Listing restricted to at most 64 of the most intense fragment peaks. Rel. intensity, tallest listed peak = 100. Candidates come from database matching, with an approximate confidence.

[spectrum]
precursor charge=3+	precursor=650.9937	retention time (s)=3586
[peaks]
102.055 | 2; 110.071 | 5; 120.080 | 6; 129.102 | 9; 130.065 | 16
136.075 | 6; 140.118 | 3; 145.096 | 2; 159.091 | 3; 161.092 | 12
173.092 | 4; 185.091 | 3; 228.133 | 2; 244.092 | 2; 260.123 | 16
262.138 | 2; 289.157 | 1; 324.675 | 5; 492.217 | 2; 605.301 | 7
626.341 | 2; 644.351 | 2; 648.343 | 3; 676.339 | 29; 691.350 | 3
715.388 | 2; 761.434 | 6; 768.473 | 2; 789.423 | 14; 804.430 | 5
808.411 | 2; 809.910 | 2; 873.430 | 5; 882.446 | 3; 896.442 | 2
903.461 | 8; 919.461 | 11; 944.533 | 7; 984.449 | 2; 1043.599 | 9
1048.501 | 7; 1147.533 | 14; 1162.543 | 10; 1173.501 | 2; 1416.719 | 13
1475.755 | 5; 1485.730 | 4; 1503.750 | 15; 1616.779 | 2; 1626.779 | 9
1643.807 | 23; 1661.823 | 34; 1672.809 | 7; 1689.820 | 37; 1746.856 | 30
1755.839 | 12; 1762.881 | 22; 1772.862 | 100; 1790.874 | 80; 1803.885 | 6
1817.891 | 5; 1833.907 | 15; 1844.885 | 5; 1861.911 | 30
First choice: GRDYIALNEDLRSWTAA, probability 0.50; GRDYLALNEDLRSWTAA, probability 0.50
Neutral mass: 1949.959 Da
Fragment matches (top candidate): 102.055: imm(E), 136.075: imm(Y), 145.096: int. TA-CO, 159.091: imm(W), 161.092: y2, 173.092: int. TA, 228.133: int. LN, 244.092: int. NE, 262.138: y3, 492.217: b4, 605.301: b5, 648.343: a6, 676.339: b6, 691.350: y6, 789.423: b7, 804.430: y7, 903.461: b8, 919.461: y8, 1048.501: y9, 1147.533: b10, 1162.543: y10, 1416.719: b12, 1475.755: a13, 1485.730: b13-H2O, 1503.750: b13, 1661.823: a14, 1672.809: b14-NH3, 1689.820: b14, 1762.881: a15, 1772.862: b15-H2O, 1790.874: b15, 1833.907: a16, 1844.885: b16-NH3, 1861.911: b16

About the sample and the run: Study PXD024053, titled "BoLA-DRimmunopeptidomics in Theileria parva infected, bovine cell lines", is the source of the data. Sample species: Bos taurus. Digestion protocol: none (no protease).